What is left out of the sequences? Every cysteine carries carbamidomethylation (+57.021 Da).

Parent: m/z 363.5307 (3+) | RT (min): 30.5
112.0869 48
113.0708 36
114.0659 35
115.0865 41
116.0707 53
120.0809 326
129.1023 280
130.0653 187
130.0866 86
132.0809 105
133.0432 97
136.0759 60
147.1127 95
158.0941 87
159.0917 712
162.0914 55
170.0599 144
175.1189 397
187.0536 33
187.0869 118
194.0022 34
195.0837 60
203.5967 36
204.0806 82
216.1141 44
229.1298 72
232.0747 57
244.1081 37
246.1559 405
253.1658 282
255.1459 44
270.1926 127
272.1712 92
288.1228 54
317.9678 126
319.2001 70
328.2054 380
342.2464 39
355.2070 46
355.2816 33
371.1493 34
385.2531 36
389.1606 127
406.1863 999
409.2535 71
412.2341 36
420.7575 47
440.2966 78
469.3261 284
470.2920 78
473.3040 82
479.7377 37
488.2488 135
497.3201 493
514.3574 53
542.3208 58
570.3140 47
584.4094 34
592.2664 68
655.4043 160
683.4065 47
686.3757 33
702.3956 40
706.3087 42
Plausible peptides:
1. IRLGGWCAR: 99%
Theoretical neutral mass: 1087.5709 Da | Mass error: -0.6 ppm | Bonds covered: 8 of 8 | Residues whose order the peaks leave open: none
Fragment assignments:
112.0869 48 imm R-NH3
113.0708 36 unassigned
114.0659 35 unassigned
115.0865 41 unassigned
116.0707 53 unassigned
120.0809 326 unassigned
129.1023 280 unassigned
130.0653 187 unassigned
130.0866 86 unassigned
132.0809 105 unassigned
133.0432 97 imm C(cam)
136.0759 60 unassigned
147.1127 95 unassigned
158.0941 87 y1-NH3+
159.0917 712 imm W
162.0914 55 unassigned
170.0599 144 unassigned
175.1189 397 y1+
187.0536 33 unassigned
187.0869 118 unassigned
194.0022 34 unassigned
195.0837 60 y3-NH3++
203.5967 36 y3++
204.0806 82 internal CA-CO
216.1141 44 internal GW-CO
229.1298 72 y2-NH3+
232.0747 57 internal CA
244.1081 37 internal GW
246.1559 405 y2+
253.1658 282 b2-NH3+
255.1459 44 unassigned
270.1926 127 b2+
272.1712 92 unassigned
288.1228 54 y4-NH3++
317.9678 126 unassigned
319.2001 70 unassigned
328.2054 380 unassigned
342.2464 39 unassigned
355.2070 46 unassigned
355.2816 33 a3+
371.1493 34 unassigned
385.2531 36 unassigned
389.1606 127 y3-NH3+
406.1863 999 y3+
409.2535 71 unassigned
412.2341 36 unassigned
420.7575 47 unassigned
440.2966 78 b4+
469.3261 284 a5+
470.2920 78 unassigned
473.3040 82 unassigned
479.7377 37 y8-NH3++
488.2488 135 y8++
497.3201 493 b5+
514.3574 53 unassigned
542.3208 58 unassigned
570.3140 47 unassigned
584.4094 34 unassigned
592.2664 68 y4+
655.4043 160 unassigned
683.4065 47 unassigned
686.3757 33 unassigned
702.3956 40 unassigned
706.3087 42 y6+

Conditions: Experimental condition: run type: standard. The data were collected using HCD fragmentation. Material: synthetic peptides.